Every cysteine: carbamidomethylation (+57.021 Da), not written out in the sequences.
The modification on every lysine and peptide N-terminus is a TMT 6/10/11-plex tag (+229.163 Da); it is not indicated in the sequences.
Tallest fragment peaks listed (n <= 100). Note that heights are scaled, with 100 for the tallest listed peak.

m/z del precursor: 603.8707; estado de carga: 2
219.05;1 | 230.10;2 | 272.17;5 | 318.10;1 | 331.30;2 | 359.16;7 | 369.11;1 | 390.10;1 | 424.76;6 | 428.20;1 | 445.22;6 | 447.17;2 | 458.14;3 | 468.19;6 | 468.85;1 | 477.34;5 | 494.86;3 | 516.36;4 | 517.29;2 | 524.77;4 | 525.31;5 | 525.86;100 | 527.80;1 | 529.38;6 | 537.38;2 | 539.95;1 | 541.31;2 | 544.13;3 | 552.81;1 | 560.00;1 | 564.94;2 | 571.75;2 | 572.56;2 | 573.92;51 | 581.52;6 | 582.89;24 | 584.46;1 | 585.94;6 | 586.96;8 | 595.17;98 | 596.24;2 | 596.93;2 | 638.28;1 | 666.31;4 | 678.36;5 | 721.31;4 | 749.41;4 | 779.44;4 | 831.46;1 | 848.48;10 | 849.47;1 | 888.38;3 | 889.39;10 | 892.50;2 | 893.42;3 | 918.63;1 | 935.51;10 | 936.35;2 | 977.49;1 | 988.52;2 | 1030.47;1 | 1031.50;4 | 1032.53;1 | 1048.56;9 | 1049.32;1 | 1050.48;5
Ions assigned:
272.17: y2
541.31: y4
678.36: y5
749.41: y6
848.48: y7
424.76: y7²⁺
359.16: b1
458.14: b2
529.38: b3
666.31: b4
779.44: b5
935.51: b6
595.17: p-H2O²⁺
849.47: y7 M+1
936.35: b6 M+1
Interpretation: EVAHLRPR
Confidence in the match: very high
Next best: n/a
Precursor error: +6.0 ppm
Share of listed intensity explained: 34%
Backbone bonds with an ion: 6 of 7
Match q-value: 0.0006
Protein match: Asparagine--tRNA ligase (asnS, P58694)
Taxon: Escherichia coli
Measured neutral mass: 1205.727 Da
Residues the ladder does not order: P7-R8

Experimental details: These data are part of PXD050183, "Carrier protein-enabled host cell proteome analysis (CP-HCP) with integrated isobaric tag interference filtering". The biological source of the sample is Escherichia coli. The sample: strain: DH5-alpha; material: cell lysate digest; medium: LB broth. The protein sample was treated with trypsin for digestion. Spectra were acquired by CID fragmentation; the instrument was Orbitrap Fusion. The fragment scans are low resolution (about ±0.5 m/z).